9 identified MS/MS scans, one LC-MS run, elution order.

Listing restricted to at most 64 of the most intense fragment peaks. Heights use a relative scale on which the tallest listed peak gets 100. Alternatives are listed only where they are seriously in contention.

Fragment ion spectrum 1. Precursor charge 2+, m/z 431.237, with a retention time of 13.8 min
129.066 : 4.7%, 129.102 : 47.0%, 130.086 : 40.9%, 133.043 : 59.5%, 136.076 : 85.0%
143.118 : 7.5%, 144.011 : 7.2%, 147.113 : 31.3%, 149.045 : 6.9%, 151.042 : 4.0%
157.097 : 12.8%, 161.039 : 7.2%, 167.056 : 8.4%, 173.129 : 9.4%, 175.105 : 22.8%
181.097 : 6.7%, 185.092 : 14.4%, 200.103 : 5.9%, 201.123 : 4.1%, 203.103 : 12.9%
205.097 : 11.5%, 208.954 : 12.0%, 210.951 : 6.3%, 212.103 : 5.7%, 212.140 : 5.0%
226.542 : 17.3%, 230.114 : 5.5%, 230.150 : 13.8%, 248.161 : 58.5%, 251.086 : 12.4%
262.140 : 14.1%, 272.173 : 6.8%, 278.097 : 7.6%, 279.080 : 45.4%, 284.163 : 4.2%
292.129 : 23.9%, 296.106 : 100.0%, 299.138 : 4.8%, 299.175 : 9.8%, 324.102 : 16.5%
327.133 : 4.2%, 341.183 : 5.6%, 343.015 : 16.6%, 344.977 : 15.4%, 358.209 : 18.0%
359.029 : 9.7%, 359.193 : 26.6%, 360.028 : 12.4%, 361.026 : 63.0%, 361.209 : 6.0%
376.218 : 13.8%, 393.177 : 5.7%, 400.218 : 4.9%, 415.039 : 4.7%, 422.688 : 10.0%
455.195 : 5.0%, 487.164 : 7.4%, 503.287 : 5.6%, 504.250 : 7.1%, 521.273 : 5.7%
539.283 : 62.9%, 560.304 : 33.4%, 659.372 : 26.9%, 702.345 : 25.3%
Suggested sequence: TTVGAAVDK (confidence 0.99)
Formula: C36H64N10O14; Measured neutral mass: 860.459 Da
Peak assignments: y1 = 147.113; y2 = 262.140; y3 = 361.209; y5 = 503.287; y6 = 560.304; y7 = 659.372; b2 = 203.103; b4 = 359.193; y1-H2O = 129.102; y1-NH3 = 130.086; b2-H2O = 185.092; b3-H2O = 284.163; b4-H2O = 341.183; a2 = 175.105; GAA internal = 200.103

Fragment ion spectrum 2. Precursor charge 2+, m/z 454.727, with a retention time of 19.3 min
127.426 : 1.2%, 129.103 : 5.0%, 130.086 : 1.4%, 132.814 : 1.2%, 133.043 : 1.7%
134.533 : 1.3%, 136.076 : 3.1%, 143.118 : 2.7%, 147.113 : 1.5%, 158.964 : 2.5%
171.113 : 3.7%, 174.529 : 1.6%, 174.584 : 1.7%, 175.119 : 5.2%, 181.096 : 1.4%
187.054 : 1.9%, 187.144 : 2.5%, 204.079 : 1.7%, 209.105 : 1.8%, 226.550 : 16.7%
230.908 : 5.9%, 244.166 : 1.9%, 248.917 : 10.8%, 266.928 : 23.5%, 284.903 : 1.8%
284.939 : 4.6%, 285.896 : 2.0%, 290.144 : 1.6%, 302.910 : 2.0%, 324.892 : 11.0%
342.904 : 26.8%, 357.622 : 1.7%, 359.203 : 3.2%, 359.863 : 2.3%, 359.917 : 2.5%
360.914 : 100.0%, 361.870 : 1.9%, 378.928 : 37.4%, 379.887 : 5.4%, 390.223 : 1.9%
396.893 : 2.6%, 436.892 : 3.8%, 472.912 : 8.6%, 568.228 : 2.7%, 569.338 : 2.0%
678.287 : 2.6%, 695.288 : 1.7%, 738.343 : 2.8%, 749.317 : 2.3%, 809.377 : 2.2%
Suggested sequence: VAAVYDDR (confidence 0.90)
Formula: C39H61N11O14; Measured neutral mass: 907.439 Da
Peak assignments: y1 = 175.119; y2 = 290.144; y4 = 568.228; y6 = 738.343; y7 = 809.377; b2 = 171.113; a2 = 143.118; imm. Y = 136.076

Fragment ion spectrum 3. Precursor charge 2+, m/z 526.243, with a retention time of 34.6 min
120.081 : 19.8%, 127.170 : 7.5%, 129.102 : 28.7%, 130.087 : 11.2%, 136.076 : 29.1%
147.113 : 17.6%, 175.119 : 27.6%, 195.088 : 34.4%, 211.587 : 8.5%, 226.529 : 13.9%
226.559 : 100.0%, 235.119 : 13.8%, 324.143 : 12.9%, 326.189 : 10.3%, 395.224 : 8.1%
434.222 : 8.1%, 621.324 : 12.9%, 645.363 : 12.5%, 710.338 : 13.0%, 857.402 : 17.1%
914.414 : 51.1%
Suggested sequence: HGFFEVC(+57.02)R (confidence 0.99)
Formula: C47H66N14O12S; Measured neutral mass: 1050.471 Da
Peak assignments: y1 = 175.119; y3 = 434.222; y5 = 710.338; y6 = 857.402; y7 = 914.414; b2 = 195.088; b3-H2O = 324.143; imm. F = 120.081

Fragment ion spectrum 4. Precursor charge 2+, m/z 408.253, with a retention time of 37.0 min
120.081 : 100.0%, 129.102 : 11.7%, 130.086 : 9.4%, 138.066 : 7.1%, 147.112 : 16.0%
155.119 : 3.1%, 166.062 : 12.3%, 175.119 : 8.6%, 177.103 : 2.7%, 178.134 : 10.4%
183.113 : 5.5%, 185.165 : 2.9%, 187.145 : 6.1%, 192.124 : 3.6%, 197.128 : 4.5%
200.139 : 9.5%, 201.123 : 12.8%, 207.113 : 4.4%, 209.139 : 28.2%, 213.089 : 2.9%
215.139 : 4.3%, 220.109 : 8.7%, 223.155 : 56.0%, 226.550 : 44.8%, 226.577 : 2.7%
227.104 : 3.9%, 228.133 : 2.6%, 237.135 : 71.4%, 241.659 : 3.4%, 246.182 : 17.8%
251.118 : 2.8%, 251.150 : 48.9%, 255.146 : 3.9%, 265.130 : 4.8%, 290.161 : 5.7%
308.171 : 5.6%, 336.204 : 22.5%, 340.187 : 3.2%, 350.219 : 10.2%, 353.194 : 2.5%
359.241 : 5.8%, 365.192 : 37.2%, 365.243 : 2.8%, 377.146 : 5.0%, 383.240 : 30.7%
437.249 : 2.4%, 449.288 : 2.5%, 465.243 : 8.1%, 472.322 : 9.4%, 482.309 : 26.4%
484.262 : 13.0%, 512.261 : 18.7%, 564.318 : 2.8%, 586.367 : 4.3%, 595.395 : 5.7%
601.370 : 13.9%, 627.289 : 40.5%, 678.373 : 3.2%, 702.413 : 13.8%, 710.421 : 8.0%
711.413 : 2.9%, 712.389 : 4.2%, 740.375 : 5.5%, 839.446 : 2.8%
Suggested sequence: LTEIALR (confidence 0.90)
Formula: C36H66N10O11; Measured neutral mass: 814.491 Da
Peak assignments: y1 = 175.119; y3 = 359.241; y4 = 472.322; y5 = 601.370; y6 = 702.413; b2 = 215.139; b2-H2O = 197.128; a2 = 187.145

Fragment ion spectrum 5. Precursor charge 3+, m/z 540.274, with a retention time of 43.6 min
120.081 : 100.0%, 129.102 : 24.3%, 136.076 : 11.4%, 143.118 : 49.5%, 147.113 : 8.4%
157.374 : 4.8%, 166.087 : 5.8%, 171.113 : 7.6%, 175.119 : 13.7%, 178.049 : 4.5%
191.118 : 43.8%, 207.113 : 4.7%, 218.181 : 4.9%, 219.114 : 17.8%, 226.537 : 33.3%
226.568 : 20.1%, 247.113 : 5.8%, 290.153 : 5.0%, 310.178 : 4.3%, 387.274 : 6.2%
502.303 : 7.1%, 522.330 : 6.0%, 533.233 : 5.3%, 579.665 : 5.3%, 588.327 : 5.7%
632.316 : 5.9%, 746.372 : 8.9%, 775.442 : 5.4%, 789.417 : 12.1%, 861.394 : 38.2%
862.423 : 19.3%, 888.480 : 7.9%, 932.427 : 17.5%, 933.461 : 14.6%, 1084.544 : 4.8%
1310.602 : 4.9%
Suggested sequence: GIGGAM(+15.99)DLVSNPDKTK (confidence 0.90)
Formula: C67H115N19O25S; Measured neutral mass: 1617.800 Da
Peak assignments: y1 = 147.113; y7 = 789.417; y8 = 888.480; y11++ = 632.316; b2 = 171.113; y1-H2O = 129.102; a2 = 143.118
Apparently also in the isolation window: FADEDDVLR (2+, m/z 540.25): y1 = 175.119; b2 = 219.114; y3 = 387.274; y6 = 746.372; y7 = 861.394; y8 = 932.427

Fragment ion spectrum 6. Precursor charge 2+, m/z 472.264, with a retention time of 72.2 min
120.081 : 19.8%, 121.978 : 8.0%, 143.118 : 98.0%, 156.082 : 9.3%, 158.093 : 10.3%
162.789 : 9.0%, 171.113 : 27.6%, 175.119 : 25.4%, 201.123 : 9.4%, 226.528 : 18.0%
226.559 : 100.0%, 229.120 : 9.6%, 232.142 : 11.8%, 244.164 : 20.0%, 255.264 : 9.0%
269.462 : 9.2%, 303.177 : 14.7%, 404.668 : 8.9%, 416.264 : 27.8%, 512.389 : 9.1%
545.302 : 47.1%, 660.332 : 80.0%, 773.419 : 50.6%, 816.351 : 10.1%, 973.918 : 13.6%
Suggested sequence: GLLDELAGR (confidence 0.99)
Formula: C40H70N12O14; Measured neutral mass: 942.513 Da
Peak assignments: y1 = 175.119; y2 = 232.142; y3 = 303.177; y4 = 416.264; y5 = 545.302; y6 = 660.332; y7 = 773.419; b2 = 171.113; y1-NH3 = 158.093; a2 = 143.118; LD-CO internal = 201.123; LD internal = 229.120

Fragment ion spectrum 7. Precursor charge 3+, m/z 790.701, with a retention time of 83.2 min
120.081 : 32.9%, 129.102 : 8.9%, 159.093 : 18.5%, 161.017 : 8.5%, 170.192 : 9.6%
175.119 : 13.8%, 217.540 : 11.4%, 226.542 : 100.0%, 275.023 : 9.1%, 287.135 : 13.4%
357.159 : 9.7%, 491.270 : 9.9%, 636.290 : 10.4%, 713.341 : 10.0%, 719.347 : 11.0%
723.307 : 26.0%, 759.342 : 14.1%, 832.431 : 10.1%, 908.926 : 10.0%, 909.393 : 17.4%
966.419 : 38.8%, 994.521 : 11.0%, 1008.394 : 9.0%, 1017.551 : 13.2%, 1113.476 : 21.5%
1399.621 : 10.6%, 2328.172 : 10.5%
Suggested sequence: ISDSPC(+57.02)VLVTGQFGWSSNMER (confidence 0.90)
Formula: C101H156N28O34S2; Measured neutral mass: 2369.081 Da
Peak assignments: y1 = 175.119; y5 = 636.290; y6 = 723.307; y7 = 909.393; y8 = 966.419; y9 = 1113.476; y12 = 1399.621; b7 = 759.342; y2-NH3 = 287.135; PC(+57.02)V internal = 357.159; imm. F = 120.081; imm. W = 159.093

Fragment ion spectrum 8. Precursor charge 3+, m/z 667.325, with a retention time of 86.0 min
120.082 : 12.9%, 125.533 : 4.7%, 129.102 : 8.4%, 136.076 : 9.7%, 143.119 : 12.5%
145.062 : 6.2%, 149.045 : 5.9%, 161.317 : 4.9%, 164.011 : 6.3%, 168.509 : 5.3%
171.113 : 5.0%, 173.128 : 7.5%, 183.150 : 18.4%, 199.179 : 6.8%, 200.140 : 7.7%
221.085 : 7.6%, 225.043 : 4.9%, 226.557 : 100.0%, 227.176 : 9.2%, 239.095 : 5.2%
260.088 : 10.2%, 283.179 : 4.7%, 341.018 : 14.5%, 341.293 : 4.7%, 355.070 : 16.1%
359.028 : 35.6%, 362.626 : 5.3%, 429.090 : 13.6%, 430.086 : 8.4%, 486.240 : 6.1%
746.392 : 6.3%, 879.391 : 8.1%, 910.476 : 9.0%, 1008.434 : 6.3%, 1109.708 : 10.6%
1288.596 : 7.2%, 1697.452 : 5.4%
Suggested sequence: GIPLAMESYEYLFHSSR (confidence 0.90)
Formula: C91H134N22O27S; Measured neutral mass: 1998.953 Da
Peak assignments: y4 = 486.240; y6 = 746.392; y10 = 1288.596; b2 = 171.113; a2 = 143.119; imm. F = 120.082; imm. Y = 136.076

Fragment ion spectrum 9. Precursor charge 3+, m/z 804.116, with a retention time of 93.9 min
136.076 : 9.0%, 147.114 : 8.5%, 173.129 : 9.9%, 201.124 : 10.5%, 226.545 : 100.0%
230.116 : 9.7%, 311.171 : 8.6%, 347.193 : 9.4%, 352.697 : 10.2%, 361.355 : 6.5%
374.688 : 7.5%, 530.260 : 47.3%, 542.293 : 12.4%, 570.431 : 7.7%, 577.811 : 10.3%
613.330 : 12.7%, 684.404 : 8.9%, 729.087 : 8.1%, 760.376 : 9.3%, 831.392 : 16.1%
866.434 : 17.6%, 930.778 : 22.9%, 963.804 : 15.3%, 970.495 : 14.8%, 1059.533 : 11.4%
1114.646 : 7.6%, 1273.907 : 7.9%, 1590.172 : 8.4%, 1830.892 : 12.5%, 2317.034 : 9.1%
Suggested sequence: VVQGSRDEVLAAALQTAQLIAEK (confidence 0.90)
Formula: C104H180N30O35; Measured neutral mass: 2409.326 Da
Peak assignments: y1 = 147.114; y3 = 347.193; y10 = 1114.646; b9 = 970.495; b10++ = 542.293; b11++ = 577.811; b12++ = 613.330

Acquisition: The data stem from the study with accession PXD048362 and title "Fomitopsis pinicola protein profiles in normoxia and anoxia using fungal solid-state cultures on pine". Sample source (organism): Fomitopsis pinicola. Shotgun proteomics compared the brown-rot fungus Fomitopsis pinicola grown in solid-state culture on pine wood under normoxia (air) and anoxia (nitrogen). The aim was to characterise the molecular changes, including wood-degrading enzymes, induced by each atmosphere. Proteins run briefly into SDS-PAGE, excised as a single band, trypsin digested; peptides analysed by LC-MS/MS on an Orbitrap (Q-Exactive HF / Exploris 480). Protease: trypsin. Spectra were acquired on Orbitrap Exploris 480.